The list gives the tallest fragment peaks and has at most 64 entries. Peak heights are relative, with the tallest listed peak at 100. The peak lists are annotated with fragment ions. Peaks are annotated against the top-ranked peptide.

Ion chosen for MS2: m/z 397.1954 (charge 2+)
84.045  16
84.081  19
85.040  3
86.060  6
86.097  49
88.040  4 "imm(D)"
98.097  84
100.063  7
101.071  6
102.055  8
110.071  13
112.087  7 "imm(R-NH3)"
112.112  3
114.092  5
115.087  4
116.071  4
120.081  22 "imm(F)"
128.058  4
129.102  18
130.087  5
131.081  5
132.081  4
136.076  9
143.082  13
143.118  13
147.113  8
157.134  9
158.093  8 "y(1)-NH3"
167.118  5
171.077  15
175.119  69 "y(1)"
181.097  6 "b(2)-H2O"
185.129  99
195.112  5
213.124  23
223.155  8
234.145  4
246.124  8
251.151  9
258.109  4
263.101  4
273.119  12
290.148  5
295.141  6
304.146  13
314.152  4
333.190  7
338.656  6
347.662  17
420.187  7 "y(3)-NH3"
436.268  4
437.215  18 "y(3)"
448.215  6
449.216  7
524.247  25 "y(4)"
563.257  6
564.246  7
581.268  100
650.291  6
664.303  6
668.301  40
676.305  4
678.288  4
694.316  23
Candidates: {"TPASDFR": "moderate, 75%", "TPASFDR": "very weak, 15%"}

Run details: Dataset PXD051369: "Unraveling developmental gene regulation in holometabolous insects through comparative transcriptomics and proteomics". Sample source (organism): Bombyx mori. The sample: material: whole animal; time: egg, freshly laid (white); stage: egg. Digestion: trypsin. Instrument: Orbitrap Exploris 480 (fragmentation by HCD).